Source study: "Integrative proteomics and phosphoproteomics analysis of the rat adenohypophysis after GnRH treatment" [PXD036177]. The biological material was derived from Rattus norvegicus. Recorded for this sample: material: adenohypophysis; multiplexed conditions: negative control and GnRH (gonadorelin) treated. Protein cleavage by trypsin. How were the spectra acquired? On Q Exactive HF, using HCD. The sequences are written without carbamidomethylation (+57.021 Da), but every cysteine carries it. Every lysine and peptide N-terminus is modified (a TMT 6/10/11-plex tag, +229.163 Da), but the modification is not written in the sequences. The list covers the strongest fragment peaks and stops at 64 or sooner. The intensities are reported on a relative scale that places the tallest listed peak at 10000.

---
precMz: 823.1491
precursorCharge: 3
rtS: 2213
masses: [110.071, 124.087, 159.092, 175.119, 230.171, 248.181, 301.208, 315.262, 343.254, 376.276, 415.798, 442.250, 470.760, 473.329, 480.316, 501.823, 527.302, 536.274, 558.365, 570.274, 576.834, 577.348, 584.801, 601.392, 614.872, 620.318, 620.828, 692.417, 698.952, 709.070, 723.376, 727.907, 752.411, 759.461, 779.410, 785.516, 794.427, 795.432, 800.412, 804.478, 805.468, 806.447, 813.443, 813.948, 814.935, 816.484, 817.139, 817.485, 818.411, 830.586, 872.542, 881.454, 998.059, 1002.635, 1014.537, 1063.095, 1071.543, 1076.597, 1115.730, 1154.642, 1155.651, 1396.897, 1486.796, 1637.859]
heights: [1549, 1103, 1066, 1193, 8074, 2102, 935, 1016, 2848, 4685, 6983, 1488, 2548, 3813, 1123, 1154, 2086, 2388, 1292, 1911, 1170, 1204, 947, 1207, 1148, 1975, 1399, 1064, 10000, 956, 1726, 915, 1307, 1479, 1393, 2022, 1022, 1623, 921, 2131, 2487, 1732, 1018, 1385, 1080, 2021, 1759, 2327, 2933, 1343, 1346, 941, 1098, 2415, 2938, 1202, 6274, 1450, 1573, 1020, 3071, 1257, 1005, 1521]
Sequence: IHNNTFDPALIGDKPK (secure)
Calculated mass: 2466.4203 Da; Bond coverage: 10 of 15; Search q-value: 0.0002; Protein match: MAP kinase-activating death domain protein (Madd, O08873); Protein positions: 565-580; Protein's organism: Rattus norvegicus
Identified fragments: 698.95 -> y9^2; 230.17 -> intact tag; 415.80 -> y3^2; 1071.54 -> b7; 376.28 -> y1; 473.33 -> y2; 343.25 -> b1; 1002.64 -> y5; 536.27 -> b7^2; 817.49 -> parent-NH3^3; 620.32 -> b9^2; 817.14 -> parent-H2O^3; 1115.73 -> y6; 110.07 -> Imm-H; 1637.86 -> b13; 830.59 -> y3; 558.37 -> y6^2; 1396.90 -> y9; 1063.10 -> y15^2; 501.82 -> y5^2; 480.32 -> b2; 998.06 -> b14^2; 315.26 -> a1; 709.07 -> y15^3; 584.80 -> b8^2